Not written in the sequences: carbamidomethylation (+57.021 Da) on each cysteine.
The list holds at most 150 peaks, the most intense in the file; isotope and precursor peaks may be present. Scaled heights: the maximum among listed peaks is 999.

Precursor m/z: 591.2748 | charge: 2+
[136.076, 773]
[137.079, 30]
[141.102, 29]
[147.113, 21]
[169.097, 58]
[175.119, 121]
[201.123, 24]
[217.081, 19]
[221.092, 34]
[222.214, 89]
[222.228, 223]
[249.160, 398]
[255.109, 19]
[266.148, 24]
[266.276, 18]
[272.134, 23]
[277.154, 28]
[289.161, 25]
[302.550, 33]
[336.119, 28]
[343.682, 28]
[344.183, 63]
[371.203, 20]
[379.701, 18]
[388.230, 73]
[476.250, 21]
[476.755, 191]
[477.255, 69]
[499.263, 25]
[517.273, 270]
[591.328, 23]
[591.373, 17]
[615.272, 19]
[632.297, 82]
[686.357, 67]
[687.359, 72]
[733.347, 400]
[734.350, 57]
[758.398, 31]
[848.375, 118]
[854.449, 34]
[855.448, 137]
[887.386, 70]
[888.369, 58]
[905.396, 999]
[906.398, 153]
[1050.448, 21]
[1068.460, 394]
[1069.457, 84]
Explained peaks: 175.119 (y1 +R), 289.161 (y2 +N), 388.230 (y3 +V), 517.273 (y4 +E), 632.297 (y5 +D), 733.347 (y6 +T), 848.375 (y7 +D), 905.396 (y8 +G), 1068.460 (y9 +Y), 277.154 (b2 +IY), 272.134 (y2-NH3), 371.203 (y3-NH3), 499.263 (y4-H2O), 615.272 (y5-NH3), 887.386 (y8-H2O), 888.369 (y8-NH3), 1050.448 (y9-H2O), 249.160 (a2), 217.081 (int DT), 221.092 (int YG), 336.119 (int YGD), 136.076 (immonium Y), 137.079 (immonium Y isotope), 734.350 (y6 isotope), 906.398 (y8 isotope), 1069.457 (y9 isotope)
Proposed peptide: IYGDTDEVNR [99%]
Calculated monoisotopic mass: 1180.5360 Da
Matched intensity: 77%
Cleavages seen: 9 of 9
Protein: Magnesium-protoporphyrin O-methyltransferase (KK1_029304, A0A151S2H3)
Protein positions: 114-123
Precursor neutral mass: 1180.535 Da

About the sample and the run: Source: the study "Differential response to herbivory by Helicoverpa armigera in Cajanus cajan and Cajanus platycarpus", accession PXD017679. Organism: Cajanus cajan. Leaf proteomes of pod borer susceptible Cajanus cajan and resistant wild relative Cajanus platycarpus are compared after Helicoverpa armigera herbivory. The design likely includes control and herbivore-fed leaves at time points such as 96 h. Sample conditions: material: leaf. The proteins had been digested by trypsin. Instrument: Q Exactive HF.